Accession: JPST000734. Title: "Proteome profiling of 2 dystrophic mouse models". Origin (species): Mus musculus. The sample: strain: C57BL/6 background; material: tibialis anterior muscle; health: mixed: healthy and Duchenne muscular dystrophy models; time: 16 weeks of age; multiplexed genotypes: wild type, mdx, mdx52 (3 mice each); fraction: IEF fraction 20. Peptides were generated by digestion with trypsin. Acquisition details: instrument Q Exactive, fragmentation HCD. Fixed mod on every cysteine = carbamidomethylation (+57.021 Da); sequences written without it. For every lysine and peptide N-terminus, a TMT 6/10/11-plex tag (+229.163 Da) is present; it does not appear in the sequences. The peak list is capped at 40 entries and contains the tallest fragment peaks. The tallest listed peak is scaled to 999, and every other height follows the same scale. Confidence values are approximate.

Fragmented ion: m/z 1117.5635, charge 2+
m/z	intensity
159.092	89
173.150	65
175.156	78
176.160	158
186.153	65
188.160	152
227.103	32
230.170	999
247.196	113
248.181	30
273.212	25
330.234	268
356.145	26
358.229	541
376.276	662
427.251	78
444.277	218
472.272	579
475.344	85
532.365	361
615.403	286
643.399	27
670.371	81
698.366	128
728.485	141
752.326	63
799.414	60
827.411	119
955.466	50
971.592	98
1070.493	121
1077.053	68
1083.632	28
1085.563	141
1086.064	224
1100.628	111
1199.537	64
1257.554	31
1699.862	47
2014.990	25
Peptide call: QNPEEQDEGWLM[Oxidation]GVK (70%); QNPEEQDEGW[Oxidation]LMGVK (25%)
Positional isomers that this scan does not fully resolve.
Protein's organism: Mus musculus
Observed mass: 2233.112 Da
Peak annotations, assuming the first:
376.28,y1+
475.34,y2+
532.37,y3+
358.23,b1+
472.27,b2+
698.37,b4+
827.41,b5+
955.47,b6+
1070.49,b7+
1199.54,b8+
615.40,y4-CH4SO+
728.49,y5-CH4SO+
971.59,y7-CH4SO+
1100.63,y8-CH4SO+
330.23,a1+
444.28,a2+
670.37,a4+
799.41,a5+
1085.56,prec-CH4SO++
227.10,int PE
356.15,int PEE
159.09,imm. W
230.17,intact tag
1086.06,prec-CH4SO++ iso1